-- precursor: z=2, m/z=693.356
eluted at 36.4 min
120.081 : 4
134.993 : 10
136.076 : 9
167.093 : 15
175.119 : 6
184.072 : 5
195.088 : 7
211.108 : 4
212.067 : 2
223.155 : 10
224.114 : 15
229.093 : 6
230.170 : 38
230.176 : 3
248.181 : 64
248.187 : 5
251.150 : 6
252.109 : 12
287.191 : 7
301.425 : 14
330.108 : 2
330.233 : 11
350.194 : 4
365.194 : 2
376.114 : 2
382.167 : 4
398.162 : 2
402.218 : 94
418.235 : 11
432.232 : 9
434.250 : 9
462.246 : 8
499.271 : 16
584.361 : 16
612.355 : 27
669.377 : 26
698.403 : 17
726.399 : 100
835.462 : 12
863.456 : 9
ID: [+229.1629]-GDPIGGHINNY (prob. 99%)
Modified residues: a TMT 6/10/11-plex tag on the N-terminus | Molecular formula: C58[13C]4H93N16[15N]O19 | Explained intensity: 71% | Backbone bonds with an ion: 7 of 10 | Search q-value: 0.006 | Protein: Unconventional myosin-Id (Myo1d, Q5SYD0) | Protein positions: 174-184 | Taxon: Mus musculus | Specificity: one end was not made by the enzyme | Order not fixed by the main ion series: I8-Y11
Fragment ions:
120.081 : 4 = unknown
134.993 : 10 = unknown
136.076 : 9 = imm(Y)
167.093 : 15 = internal GH-CO
175.119 : 6 = unknown
184.072 : 5 = unknown
195.088 : 7 = internal GH
211.108 : 4 = unknown
212.067 : 2 = unknown
223.155 : 10 = internal HI-CO
224.114 : 15 = unknown
229.093 : 6 = internal NN
230.170 : 38 = cleaved tag
230.176 : 3 = unknown
248.181 : 64 = unknown
248.187 : 5 = unknown
251.150 : 6 = internal HI
252.109 : 12 = internal GGH
287.191 : 7 = b1+
301.425 : 14 = unknown
330.108 : 2 = unknown
330.233 : 11 = unknown
350.194 : 4 = unknown
365.194 : 2 = internal HIN
376.114 : 2 = unknown
382.167 : 4 = unknown
398.162 : 2 = unknown
402.218 : 94 = b2+
418.235 : 11 = unknown
432.232 : 9 = b7++
434.250 : 9 = unknown
462.246 : 8 = internal PIGGH
499.271 : 16 = b3+
584.361 : 16 = a4+
612.355 : 27 = b4+
669.377 : 26 = b5+
698.403 : 17 = a6+
726.399 : 100 = b6+
835.462 : 12 = a7+
863.456 : 9 = b7+

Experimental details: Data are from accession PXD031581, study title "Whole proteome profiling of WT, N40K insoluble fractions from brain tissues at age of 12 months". Sample species: Mus musculus. The sample: run type: fraction series; material: hippocampus; time: 12 months of age; extract: RIPA-insoluble fraction (8 M urea, 2% SDS); tmt mix: wild type and N40K transgenic; fraction: 29. Protease used: trypsin. Recorded with HCD fragmentation (instrument: Q Exactive HF).